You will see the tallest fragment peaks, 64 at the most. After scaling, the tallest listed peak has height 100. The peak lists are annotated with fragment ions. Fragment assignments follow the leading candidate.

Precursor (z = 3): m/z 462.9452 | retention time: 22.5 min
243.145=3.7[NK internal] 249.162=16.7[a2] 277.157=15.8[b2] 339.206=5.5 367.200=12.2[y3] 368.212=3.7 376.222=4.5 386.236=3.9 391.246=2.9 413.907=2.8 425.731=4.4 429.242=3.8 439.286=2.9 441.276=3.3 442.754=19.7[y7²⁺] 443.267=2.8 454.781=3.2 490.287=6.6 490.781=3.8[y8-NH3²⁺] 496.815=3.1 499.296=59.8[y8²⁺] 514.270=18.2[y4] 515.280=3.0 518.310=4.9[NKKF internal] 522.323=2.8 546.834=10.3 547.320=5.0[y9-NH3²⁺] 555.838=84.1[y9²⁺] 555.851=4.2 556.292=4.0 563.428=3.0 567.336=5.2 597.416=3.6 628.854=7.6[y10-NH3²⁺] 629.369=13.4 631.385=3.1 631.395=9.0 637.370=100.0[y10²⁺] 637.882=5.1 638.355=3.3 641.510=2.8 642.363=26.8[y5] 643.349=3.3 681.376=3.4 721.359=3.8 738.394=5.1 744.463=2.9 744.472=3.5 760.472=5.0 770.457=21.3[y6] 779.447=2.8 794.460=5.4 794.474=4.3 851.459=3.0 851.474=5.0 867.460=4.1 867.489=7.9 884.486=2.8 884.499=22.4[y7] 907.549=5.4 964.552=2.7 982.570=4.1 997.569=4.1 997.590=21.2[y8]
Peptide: IYLLNKKFYGK [0.99]
Modified residues: none; Elemental formula: C69H107N15O15; Calculated monoisotopic mass: 1385.8071 Da; Precursor error: +4.8 ppm; Matched intensity: 68%; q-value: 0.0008; Protein's organism: Mus musculus; Observed mass: 1385.814 Da; Order not shown by the fragments: Y9-K11

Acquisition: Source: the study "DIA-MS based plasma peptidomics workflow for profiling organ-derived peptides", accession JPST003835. The origin of the sample is Mus musculus. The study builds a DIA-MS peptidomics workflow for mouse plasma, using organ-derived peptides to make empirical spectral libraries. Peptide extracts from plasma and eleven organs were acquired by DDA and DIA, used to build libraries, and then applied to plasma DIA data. The sample: material: liver; extract: endogenous peptide extract. No protease step here; the peptides were measured undigested. Measured on timsTOF HT.